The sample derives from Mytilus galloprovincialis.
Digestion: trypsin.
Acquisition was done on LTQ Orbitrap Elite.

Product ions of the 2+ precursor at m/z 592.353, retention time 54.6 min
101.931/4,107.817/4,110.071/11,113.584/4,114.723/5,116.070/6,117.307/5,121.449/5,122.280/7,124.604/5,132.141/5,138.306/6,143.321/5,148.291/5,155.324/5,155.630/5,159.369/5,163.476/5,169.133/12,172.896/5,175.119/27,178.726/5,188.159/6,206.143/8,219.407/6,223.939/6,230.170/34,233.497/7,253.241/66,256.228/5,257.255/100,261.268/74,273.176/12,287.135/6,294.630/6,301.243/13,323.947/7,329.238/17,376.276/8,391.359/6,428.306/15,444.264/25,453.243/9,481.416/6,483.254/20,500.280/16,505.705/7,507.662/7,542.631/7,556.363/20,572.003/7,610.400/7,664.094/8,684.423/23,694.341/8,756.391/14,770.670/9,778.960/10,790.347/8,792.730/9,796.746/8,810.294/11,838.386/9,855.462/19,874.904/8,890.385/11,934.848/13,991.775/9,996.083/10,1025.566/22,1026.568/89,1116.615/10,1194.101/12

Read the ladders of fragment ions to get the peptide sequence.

Given a precursor m/z of 592.353 and a charge of 2+, the neutral mass equals 1182.691 Da.

Take water plus a proton (19.018) as the start and read the y series from the C-terminus:
y1 175.119: +156.101 = R
y(n) 500.280: +325.161 = a gap, not read here
y(n) 756.391: +256.111 = perhaps Q + Q
y(n) 855.462: +99.071 = V
Taking the last y ion from MH+ leaves 328.24 = V with the terminal +229.16

b ladder, read from the N-terminal end, beginning with a proton (1.007):
b1 329.238: +328.231 = V with the terminal +229.16
b2 428.306: +99.068 = V
b3 556.363: +128.057 = Q
b4 684.423: +128.060 = Q

That gives [+229.1629]-VVQQ[gap 325.161]R; these steps do not settle the rest.

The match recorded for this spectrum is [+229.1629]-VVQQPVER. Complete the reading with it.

Gap 325.161 -> PVE (325.164)
The whole peptide comes to 1182.692 Da, against 1182.691 measured.

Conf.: confident
Ions assigned:
- y1, 175.119
- intact tag, 230.170
- y2-NH3, 287.135
- a1, 301.243
- b1, 329.238
- b2, 428.306
- y4-NH3, 483.254
- y4, 500.280
- b3, 556.363
- b4, 684.423
- y6, 756.391
- y7, 855.462